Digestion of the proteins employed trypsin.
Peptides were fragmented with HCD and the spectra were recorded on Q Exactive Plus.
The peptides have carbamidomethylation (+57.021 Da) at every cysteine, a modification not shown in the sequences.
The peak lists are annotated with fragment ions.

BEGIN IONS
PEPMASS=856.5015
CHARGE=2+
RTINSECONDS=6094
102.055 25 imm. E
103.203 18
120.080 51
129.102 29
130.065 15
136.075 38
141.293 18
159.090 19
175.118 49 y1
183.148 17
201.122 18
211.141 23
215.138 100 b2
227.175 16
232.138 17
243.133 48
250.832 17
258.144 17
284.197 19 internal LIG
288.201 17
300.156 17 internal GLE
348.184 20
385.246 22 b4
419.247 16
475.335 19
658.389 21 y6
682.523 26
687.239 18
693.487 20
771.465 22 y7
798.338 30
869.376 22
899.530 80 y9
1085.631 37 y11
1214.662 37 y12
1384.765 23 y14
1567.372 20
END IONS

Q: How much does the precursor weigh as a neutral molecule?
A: With 1.00728 as the proton mass, (m/z − 1.00728) × 2 = 1710.988 Da.

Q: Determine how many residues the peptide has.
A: It has 17 residues.

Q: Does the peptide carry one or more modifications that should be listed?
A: No, nothing to report.

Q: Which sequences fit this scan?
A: TLIGLESVGAIGVDLVR, 99%

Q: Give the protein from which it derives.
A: 5-methyltetrahydropteroyltriglutamate--homocysteine S-methyltransferase (Mp_1g04570, A0AAF6ALH6), residues 333 to 349 (shared; other genes: 1).

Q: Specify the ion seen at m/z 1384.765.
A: The peak at m/z 1384.765 is assigned to y14, which represents the last 14 residues (GLESVGAIGVDLVR), charge 1+.

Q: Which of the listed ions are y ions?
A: y1, y6, y7, y9, y11, y12 and y14.